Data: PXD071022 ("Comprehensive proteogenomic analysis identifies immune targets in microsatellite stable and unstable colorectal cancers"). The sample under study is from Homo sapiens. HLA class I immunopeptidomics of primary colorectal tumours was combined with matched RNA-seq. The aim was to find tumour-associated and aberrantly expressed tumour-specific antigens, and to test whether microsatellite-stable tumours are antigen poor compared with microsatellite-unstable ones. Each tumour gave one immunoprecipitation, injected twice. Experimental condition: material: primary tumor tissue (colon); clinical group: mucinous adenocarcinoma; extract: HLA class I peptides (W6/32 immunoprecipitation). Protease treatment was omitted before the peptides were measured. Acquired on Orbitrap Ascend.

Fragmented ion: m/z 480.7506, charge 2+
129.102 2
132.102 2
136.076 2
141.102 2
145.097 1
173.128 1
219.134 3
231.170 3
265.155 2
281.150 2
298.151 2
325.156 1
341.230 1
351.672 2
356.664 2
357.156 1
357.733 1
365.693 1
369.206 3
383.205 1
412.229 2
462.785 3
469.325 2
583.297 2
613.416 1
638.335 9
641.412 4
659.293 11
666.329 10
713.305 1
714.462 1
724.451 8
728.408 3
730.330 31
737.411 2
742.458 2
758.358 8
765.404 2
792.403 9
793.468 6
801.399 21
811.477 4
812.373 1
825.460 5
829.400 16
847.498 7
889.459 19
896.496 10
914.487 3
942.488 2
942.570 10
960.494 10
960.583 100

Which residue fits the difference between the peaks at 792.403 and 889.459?
The distance between the peaks is 97.056, which fits the residue mass of proline (P), 97.053.

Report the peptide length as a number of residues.
9 residues in total.

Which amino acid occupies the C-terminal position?
Leucine or isoleucine, i.e. L/I.

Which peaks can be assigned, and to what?
132.102 y1 | 231.170 y2 | 792.403 y7 | 889.459 y8 | 412.229 b4 | 583.297 b6 | 730.330 b7 | 829.400 b8 | 728.408 y7-CH4SO | 825.460 y8-CH4SO | 666.329 b7-CH4SO | 713.305 b7-NH3 | 356.664 b7-H2O^2 | 357.156 b7-NH3^2 | 765.404 b8-CH4SO | 812.373 b8-NH3 | 141.102 a2 | 801.399 a8 | 960.494 precursor | 659.293 int(PSRNGM[+15.9949])

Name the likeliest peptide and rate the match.
APSRNGM[+15.9949]VL
Confidence: very strong

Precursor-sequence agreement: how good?
The error is +0.8 ppm relative to the theoretical m/z of 480.7502.

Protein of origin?
Large ribosomal subunit protein eL13 (RPL13, P26373), residues 2 to 10.